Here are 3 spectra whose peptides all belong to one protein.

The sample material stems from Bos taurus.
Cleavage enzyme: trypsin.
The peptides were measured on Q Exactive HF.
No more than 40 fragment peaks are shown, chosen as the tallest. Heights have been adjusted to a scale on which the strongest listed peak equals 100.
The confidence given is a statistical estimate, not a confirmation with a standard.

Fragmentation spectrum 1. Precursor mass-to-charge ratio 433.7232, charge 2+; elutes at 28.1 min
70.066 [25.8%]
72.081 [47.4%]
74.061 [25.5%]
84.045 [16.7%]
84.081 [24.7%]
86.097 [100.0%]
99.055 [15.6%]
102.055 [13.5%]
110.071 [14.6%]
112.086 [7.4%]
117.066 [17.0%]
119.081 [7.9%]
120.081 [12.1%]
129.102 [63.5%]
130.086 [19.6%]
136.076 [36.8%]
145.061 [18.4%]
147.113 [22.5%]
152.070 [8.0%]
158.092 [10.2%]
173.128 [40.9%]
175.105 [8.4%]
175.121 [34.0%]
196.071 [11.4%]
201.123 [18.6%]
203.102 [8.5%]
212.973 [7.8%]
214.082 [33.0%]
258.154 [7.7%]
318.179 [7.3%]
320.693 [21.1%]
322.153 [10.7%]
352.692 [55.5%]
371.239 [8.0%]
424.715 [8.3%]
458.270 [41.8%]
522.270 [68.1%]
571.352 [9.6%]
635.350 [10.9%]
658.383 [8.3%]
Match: GSSLSIM[+15.9949]R
Estimated probability: 0.99
Interpreted peaks: 86.097 Imm-L/I | 522.270 y4 | 352.692 y6-H2O^2 | 458.270 y4-CH4SO | 173.128 internal SL-CO | 175.121 y1 | 214.082 b3-H2O | 201.123 internal SL | 145.061 b2 | 117.066 a2 | 635.350 y5 | 322.153 y2 | 158.092 y1-NH3 | 571.352 y5-CH4SO | 424.715 prec-H2O^2 | 658.383 y6-CH4SO | 371.239 y3-CH4SO | 258.154 y2-CH4SO | 112.086 Imm-R-NH3 | 318.179 y5^2

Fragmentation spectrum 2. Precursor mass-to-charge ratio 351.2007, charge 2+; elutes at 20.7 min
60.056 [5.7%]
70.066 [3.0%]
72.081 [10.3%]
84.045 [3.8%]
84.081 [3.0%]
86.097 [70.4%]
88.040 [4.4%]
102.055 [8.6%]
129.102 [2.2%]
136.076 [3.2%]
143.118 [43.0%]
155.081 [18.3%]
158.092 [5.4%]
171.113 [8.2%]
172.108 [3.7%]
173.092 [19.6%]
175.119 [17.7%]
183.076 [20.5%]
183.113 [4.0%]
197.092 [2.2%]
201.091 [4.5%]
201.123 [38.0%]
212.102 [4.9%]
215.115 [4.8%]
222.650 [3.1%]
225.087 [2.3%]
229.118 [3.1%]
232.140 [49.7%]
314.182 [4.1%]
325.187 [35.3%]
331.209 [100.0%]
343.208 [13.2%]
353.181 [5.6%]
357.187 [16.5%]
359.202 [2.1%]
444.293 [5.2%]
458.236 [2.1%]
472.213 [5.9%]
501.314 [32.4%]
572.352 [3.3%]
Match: EAGIVGR
Estimated probability: 0.99
Interpreted peaks: 331.209 y3 | 86.097 Imm-L/I | 232.140 y2 | 143.118 internal GI-CO | 501.314 y5 | 183.076 b2-H2O | 173.092 a2 | 175.119 y1 | 72.081 Imm-V | 102.055 a1 | 171.113 internal GI | 353.181 b4-H2O | 158.092 y1-NH3 | 444.293 y4 | 215.115 y2-NH3 | 314.182 y3-NH3 | 84.045 Imm-E-H2O | 572.352 y6 | 222.650 y4^2

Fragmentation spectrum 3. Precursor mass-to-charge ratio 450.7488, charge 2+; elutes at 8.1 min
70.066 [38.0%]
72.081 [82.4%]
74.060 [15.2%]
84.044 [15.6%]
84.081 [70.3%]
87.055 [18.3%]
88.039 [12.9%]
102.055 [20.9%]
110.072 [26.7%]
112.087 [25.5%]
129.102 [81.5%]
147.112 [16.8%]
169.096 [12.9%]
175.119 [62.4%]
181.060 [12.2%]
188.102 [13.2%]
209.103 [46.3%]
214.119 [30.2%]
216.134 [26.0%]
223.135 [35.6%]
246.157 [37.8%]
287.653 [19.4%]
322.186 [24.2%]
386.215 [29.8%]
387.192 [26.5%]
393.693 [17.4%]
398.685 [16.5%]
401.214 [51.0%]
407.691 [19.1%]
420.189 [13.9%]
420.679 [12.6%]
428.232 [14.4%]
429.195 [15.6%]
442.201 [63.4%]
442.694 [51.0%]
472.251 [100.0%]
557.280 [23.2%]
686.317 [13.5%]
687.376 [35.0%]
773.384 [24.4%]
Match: VNSKPEAR
Estimated probability: 0.95
Interpreted peaks: 472.251 y4 | 72.081 Imm-V | 84.081 Imm-K-NH3 | 175.119 y1 | 401.214 y7^2 | 70.066 Imm-P | 246.157 y2 | 687.376 y6 | 214.119 b2 | 112.087 Imm-R-NH3 | 102.055 Imm-E | 87.055 Imm-N | 84.044 Imm-E-H2O

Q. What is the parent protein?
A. protein-ribulosamine 3-kinase (FN3KRP, Q0P592).

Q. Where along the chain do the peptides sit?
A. VNSKPEAR (42-49), EAGIVGR (124-130), GSSLSIMR (298-305).

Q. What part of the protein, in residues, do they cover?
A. Coverage 7% (23/309 residues).